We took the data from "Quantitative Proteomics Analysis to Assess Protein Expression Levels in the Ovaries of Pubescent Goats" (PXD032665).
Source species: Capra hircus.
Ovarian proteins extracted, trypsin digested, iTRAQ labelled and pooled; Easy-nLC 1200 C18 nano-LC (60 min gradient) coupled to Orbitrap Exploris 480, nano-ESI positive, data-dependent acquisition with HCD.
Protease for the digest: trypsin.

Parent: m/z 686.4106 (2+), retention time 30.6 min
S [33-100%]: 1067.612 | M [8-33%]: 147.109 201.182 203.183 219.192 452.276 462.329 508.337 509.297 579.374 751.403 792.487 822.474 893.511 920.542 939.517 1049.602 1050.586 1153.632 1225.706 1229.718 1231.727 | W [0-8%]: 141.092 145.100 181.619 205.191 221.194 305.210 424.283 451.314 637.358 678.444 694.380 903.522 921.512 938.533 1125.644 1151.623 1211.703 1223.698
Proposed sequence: [+304.2054]-FQNGIGK[+304.2054] [very high]
Mods: an iTRAQ 8-plex tag on the N-terminus and an iTRAQ 8-plex tag on K7; Mass error: -4.7 ppm; Share of listed intensity explained: 21%; Bond coverage: 6 of 6; Source protein: Peroxisomal carnitine O-octanoyltransferase (CROT, A0A452F0R6); Position in protein: 58-64; Species: Capra hircus; Observed mass: 1370.807 Da; Stretches of unproven order: none
Peaks accounted for: y_1 (451.314), y_2 (508.337), y_4 (678.444), y_5 (792.487), y_6 (920.542), b_1 (452.276), b_3 (694.380), b_4 (751.403), b_6 (921.512), y_6-17 (903.522), a_1 (424.283), a_6 (893.511), whole tag (305.210)